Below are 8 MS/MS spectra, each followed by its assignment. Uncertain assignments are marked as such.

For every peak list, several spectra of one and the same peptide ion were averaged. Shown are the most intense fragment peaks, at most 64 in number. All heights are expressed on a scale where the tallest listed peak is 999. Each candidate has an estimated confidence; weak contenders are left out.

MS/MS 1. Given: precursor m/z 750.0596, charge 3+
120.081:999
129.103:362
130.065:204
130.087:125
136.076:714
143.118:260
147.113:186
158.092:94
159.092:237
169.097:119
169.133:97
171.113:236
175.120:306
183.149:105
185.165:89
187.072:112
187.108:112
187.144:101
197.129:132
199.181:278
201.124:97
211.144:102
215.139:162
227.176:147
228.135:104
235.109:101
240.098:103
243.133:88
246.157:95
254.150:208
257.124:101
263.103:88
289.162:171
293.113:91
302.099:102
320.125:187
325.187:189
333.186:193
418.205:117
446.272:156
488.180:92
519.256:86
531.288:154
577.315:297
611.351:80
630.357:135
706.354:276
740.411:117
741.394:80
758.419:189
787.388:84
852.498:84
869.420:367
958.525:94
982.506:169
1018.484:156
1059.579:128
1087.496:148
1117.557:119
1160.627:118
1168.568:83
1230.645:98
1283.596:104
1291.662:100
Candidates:
1. LLQQQQIIDGELYEMLSAR: firm, 99%
Share of listed intensity explained: 34%
Annotated peaks:
136.076  imm Y
158.092  y1-NH3
175.120  y1
199.181  a2
227.176  b2
246.157  y2
289.162  y5^2
302.099  int DGE
333.186  y3
446.272  y4
577.315  y5
611.351  b5
706.354  y6
852.498  b7
869.420  y7
982.506  y8
1168.568  y10
1283.596  y11

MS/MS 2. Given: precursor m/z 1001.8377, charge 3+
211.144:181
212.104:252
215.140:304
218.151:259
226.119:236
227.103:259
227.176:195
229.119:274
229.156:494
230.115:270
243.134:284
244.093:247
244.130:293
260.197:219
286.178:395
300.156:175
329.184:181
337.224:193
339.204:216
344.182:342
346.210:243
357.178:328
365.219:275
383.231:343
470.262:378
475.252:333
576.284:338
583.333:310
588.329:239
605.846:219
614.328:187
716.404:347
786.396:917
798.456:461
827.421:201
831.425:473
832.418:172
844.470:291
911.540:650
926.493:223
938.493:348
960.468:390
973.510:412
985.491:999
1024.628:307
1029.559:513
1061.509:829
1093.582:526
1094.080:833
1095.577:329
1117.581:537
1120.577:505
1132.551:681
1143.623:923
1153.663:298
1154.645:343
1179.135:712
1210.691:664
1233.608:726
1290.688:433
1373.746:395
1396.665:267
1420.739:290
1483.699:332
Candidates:
1. LPQLFQALLEGYFSYTATEDQLEQAK: firm, 99%
Share of listed intensity explained: 37%
Annotated peaks:
211.144  b2
218.151  y2
300.156  int LEG
329.184  y3-NH3
339.204  b3
346.210  y3
357.178  int DQL
475.252  y4
614.328  int PQLFQ
716.404  y6
798.456  b7
831.425  y7
832.418  y7 isotope
911.540  b8
960.468  y8
1024.628  b9
1061.509  y9
1132.551  y10
1153.663  b10
1210.691  b11
1233.608  y11
1373.746  b12
1396.665  y12
1483.699  y13

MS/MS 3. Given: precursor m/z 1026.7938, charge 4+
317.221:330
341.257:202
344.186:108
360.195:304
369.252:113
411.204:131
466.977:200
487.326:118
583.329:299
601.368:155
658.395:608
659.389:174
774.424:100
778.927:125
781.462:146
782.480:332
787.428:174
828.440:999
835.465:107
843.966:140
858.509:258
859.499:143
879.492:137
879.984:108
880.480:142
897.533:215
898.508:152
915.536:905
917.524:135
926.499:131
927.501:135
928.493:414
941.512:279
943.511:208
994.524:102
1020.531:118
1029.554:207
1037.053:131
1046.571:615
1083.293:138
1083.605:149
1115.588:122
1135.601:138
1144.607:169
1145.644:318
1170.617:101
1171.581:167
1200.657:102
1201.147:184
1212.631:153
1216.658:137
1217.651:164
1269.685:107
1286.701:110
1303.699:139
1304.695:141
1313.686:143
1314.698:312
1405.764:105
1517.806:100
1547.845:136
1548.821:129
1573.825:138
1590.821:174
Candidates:
1. LVGVTGTN[+0.9840]GKTTTTQLLAQWSQ[+0.9840]LLGETSAVMGTVGNGLLGK: tentative, 50%
2. LVGVTGTN[+0.9840]GKTTTTQLLAQ[+0.9840]WSQLLGETSAVMGTVGNGLLGK: tentative, 45%
The doubt is over which residue is modified.
Annotated peaks (top candidate):
317.221  y3
341.257  a4
369.252  b4
487.326  y5
601.368  y6
658.395  y7
659.389  y7 isotope
778.927  b16-NH3^2
787.428  b16^2
835.465  b17-NH3^2
843.966  b17^2
858.509  y9
859.499  y9 isotope
879.492  b18^2
879.984  b18^2 isotope
880.480  b18^2 2nd isotope
897.533  y10-H2O
898.508  y10-NH3
915.536  y10
928.493  b10
943.511  b19^2
1029.554  b11
1046.571  y11
1135.601  b22-H2O^2
1144.607  b22^2
1145.644  y12
1201.147  b23^2
1216.658  y13
1217.651  y13 isotope
1286.701  y14-NH3
1303.699  y14
1304.695  y14 isotope
1313.686  y26-H2O^2
1314.698  b14-H2O
1573.825  b16
1590.821  y17

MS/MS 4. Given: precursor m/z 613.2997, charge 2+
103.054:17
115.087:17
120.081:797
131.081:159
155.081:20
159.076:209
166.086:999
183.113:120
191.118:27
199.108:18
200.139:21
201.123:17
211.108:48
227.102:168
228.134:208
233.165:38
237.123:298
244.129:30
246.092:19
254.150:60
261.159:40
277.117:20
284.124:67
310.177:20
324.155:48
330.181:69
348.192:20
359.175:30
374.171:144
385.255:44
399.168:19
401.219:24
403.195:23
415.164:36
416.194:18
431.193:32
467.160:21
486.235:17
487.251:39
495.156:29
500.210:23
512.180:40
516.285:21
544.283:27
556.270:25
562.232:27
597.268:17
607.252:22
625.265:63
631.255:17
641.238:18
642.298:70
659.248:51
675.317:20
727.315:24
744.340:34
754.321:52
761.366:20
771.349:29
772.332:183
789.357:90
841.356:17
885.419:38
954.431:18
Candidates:
1. LNMGPEFLSAF: firm, 99%
Share of listed intensity explained: 83%
Annotated peaks:
120.081  imm F
131.081  int SA-CO
155.081  int GP
159.076  int SA
166.086  y1
183.113  int LS-H2O
199.108  int PE-CO
200.139  a2
201.123  int LS
211.108  b2-NH3
227.102  int PE
228.134  b2
233.165  int FL-CO
237.123  y2
246.092  int NM
261.159  int FL
277.117  int EF
284.124  int GPE
324.155  y3
330.181  int FLS-H2O
348.192  int FLS
359.175  b3
374.171  int PEF
399.168  b4-NH3
415.164  int MGPE
416.194  b4
431.193  int GPEF
487.251  int PEFL
625.265  b6-NH3
761.366  a7
771.349  b7-H2O
772.332  b7-NH3
789.357  b7
885.419  b8-NH3

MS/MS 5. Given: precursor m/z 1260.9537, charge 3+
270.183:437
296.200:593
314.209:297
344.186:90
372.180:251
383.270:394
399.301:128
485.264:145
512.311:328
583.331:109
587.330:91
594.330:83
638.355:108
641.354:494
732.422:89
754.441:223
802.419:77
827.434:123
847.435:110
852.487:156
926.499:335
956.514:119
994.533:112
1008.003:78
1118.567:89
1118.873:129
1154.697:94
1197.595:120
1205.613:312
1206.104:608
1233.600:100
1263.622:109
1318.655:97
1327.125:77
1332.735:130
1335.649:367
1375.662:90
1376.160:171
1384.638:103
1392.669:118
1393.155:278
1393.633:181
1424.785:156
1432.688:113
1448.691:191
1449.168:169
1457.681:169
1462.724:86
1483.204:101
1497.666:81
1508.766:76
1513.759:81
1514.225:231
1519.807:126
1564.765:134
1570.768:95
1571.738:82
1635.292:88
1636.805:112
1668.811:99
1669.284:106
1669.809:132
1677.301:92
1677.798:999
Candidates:
1. LSIIPEYTLN[+0.9840]STLSWQAREDLSMQTTFTWYGK: good, 90%
Share of listed intensity explained: 25%
Annotated peaks:
296.200  b3-H2O
314.209  b3
1318.655  y22^2
1376.160  y23^2
1432.688  y24^2
1462.724  y12
1483.204  y25^2
1564.765  y26^2
1668.811  y28-H2O^2
1669.284  y28-NH3^2
1669.809  y28-NH3^2 isotope
1677.798  y28^2

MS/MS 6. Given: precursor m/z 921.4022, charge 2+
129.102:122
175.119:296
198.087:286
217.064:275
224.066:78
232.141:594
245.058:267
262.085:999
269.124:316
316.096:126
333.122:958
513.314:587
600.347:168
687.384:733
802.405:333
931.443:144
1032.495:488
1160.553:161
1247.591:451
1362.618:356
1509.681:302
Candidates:
1. M[+15.9949]NAFDSQTEDSSPAIGR: firm, 99%
Share of listed intensity explained: 94%
Annotated peaks:
175.119  y1
198.087  b2-CH4SO
232.141  y2
245.058  b2-NH3
262.085  b2
269.124  b3-CH4SO
316.096  b3-NH3
333.122  b3
513.314  y5
600.347  y6
687.384  y7
802.405  y8
931.443  y9
1032.495  y10
1160.553  y11
1247.591  y12
1362.618  y13
1509.681  y14

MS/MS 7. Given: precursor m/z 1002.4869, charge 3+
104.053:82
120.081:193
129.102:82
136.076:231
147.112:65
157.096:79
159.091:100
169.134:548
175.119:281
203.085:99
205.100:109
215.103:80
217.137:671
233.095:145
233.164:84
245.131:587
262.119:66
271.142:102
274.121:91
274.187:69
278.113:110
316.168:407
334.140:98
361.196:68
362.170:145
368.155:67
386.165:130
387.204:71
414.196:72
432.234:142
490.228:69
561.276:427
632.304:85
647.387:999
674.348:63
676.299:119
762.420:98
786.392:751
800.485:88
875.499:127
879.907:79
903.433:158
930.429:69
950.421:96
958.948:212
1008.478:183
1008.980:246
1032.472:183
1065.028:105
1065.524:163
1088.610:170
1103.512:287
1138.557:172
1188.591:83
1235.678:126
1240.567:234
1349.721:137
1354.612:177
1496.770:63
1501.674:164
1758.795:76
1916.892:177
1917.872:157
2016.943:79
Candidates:
1. LMAAGADVFIVGTSGLFN[+0.9840]HAENIDEAWR: firm, 99%
Share of listed intensity explained: 48%
Annotated peaks:
104.053  imm M
120.081  imm F
129.102  int VG-CO
157.096  int VG
159.091  imm W
175.119  y1
203.085  int MA
215.103  int DV
217.137  a2
245.131  b2
271.142  int AAGA
274.121  int MAA
316.168  b3
361.196  y2
362.170  int DVF
387.204  b4
432.234  y3
561.276  y4
676.299  y5
903.433  y7
950.421  y17-H2O^2
1008.980  y18^2
1032.472  y8
1065.524  y19^2
1103.512  y9
1188.591  y21^2
1240.567  y10
1917.872  y17
2016.943  y18

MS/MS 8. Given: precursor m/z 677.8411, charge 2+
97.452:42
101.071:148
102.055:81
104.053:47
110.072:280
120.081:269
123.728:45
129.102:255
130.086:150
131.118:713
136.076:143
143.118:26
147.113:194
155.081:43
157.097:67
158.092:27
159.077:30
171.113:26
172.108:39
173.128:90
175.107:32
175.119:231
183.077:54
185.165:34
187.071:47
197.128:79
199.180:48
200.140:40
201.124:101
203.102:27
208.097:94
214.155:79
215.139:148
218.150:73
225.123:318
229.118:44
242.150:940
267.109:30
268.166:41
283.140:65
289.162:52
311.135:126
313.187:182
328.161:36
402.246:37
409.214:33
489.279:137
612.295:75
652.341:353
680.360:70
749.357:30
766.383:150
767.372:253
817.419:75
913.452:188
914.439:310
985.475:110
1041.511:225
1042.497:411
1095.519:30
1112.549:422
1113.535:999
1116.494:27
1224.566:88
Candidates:
1. LQAGAFN[+0.9840]YSLNR: firm, 99%
Share of listed intensity explained: 56%
Annotated peaks:
101.071  imm Q
120.081  imm F
136.076  imm Y
158.092  y1-NH3
173.128  int SL-CO
175.119  y1
201.124  int SL
214.155  a2
225.123  b2-NH3
242.150  b2
289.162  y2
313.187  b3
328.161  int QAGA
402.246  y3
489.279  y4
612.295  y11-H2O^2
652.341  y5
749.357  y6-H2O
767.372  y6
914.439  y7
985.475  y8
1042.497  y9
1095.519  y10-H2O
1113.535  y10
1224.566  y11-NH3

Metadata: Sample organism: Escherichia coli. Fragment ions were generated by HCD.